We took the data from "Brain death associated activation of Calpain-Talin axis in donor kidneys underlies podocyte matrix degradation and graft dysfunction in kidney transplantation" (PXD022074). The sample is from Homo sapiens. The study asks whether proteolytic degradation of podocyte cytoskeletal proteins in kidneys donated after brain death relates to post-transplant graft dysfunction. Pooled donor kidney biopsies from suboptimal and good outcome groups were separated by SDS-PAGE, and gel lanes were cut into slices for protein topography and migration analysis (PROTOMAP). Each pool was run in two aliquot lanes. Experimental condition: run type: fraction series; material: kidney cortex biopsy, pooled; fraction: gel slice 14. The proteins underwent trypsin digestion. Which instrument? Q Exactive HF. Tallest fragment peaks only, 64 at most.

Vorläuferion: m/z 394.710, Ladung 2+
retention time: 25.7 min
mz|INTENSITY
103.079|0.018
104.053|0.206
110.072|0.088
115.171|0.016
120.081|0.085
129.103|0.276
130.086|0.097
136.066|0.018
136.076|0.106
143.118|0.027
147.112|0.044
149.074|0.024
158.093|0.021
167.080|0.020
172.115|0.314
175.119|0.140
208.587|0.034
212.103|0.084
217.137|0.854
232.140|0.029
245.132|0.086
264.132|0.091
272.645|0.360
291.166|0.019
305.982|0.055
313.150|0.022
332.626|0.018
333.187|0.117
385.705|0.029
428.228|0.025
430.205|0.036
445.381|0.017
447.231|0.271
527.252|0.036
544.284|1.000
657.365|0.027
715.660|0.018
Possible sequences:
1. MLPNTGR | 0.99
Modified residues: none; Formula: C32H57N11O10S; Calculated monoisotopic mass: 787.4011 Da; Matched intensity: 72%; Source protein: Hydroxysteroid dehydrogenase-like protein 2 (HSDL2, Q6YN16); Position in protein: 1-7; Organism: Homo sapiens
Assignments: 104.053 -> immonium M | 158.093 -> y1-NH3 | 175.119 -> y1 | 212.103 -> PN internal | 217.137 -> a2 | 232.140 -> y2 | 245.132 -> b2 | 264.132 -> y5-NH3++ | 272.645 -> y5++ | 313.150 -> PNT internal | 333.187 -> y3 | 385.705 -> precursor-H2O++ | 430.205 -> y4-NH3 | 447.231 -> y4 | 527.252 -> y5-NH3 | 544.284 -> y5 | 657.365 -> y6